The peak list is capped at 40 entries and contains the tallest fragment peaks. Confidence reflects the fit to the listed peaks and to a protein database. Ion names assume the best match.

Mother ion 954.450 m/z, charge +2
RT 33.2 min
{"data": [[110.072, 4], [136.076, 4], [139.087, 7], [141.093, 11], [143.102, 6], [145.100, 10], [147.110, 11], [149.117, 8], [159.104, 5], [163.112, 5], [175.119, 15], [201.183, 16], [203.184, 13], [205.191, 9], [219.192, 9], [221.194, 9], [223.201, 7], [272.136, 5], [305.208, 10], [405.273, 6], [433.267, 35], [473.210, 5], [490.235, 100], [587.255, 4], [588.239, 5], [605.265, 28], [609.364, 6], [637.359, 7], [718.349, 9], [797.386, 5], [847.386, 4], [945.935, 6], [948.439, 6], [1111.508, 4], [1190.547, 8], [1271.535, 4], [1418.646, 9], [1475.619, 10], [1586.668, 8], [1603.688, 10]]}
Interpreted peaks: 175.119 (y1+), 490.235 (y4+), 605.265 (y5+), 718.349 (y6+), 847.386 (y7+), 948.439 (y8+), 1111.508 (y9+), 1271.535 (y10+), 1475.619 (y12+), 433.267 (b1+), 637.359 (b3+), 797.386 (b4+), 1190.547 (b7+), 1418.646 (b9+), 272.136 (y2-NH3+), 473.210 (y4-NH3+), 587.255 (y5-H2O+), 588.239 (y5-NH3+), 405.273 (a1+), 609.364 (a3+), 945.935 (prec-NH3++), 136.076 (immonium Y)
Candidate: [iTRAQ8plex]-QGFC[Carbamidomethyl]YTEIN[Deamidated]SNNR
Certainty: 99%
Modified residues: an iTRAQ 8-plex tag on the N-terminus, carbamidomethylation on C4 and deamidation on N9
Molecular formula: C73[13C]7H122N23[15N]O28S
Calculated monoisotopic mass: 1906.8786 Da
Share of listed intensity explained: 64%
Backbone bonds with an ion: 9 of 12
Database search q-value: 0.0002
Organism: Penaeus vannamei
Stretches of unproven order: G2-F3, S10-N12

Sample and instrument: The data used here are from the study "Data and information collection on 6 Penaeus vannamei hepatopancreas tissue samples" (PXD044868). Species: Penaeus vannamei. Sample conditions: material: hepatopancreas; treatment: white spot syndrome virus infection; time: 12 h post infection. Digest: trypsin. Instrument: Q Exactive HF.